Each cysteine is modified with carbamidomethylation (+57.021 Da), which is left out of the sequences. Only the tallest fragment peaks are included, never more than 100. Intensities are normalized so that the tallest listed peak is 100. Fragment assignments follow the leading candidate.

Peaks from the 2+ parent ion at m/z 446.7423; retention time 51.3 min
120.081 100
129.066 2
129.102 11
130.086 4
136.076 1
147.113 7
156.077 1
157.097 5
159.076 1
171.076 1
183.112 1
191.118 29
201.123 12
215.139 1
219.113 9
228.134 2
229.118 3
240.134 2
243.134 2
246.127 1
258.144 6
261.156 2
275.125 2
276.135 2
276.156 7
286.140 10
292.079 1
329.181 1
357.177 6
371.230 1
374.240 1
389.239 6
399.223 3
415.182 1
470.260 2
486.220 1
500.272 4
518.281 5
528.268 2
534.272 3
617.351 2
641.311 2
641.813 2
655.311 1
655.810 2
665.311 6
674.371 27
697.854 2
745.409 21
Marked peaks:
m/z 120.08: imm F
m/z 129.07: int(AG)
m/z 129.10: y1-H2O
m/z 130.09: y1-NH3
m/z 147.11: y1
m/z 157.10: int(GV)
m/z 191.12: a2
m/z 201.12: int(VE-CO)
m/z 215.14: int(EI-CO)
m/z 219.11: b2
m/z 228.13: int(AGV)
m/z 229.12: int(VE)
m/z 243.13: int(EI)
m/z 258.14: y2-H2O
m/z 276.14: b3
m/z 276.16: y2
m/z 286.14: int(GVE)
m/z 357.18: int(AGVE)
m/z 371.23: y3-H2O
m/z 389.24: y3
m/z 399.22: int(GVEI)
m/z 500.27: y4-H2O
m/z 518.28: y4
m/z 617.35: y5
m/z 674.37: y6
m/z 745.41: y7
Leading candidate: FAGVEIEK
Confidence in the match: 0.99
Chemical formula: C41H65N9O13 | Calculated mass: 891.4702 Da | Matched intensity: 88% | Backbone bonds with an ion: 7 of 7 | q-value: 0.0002 | Measured neutral mass: 891.470 Da | Order not shown by the fragments: none

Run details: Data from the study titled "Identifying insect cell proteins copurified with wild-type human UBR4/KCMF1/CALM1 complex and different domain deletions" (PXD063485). The sample under study is from Trichoplusia ni. Experimental condition: strain: High Five cells; material: purified recombinant human UBR4/KCMF1/CALM1 complex with copurified insect proteins; extract: HisTrap affinity and size-exclusion purification. Protease for the digest: trypsin. The measurements used Orbitrap Exploris 480 as the mass spectrometer and HCD for fragmentation.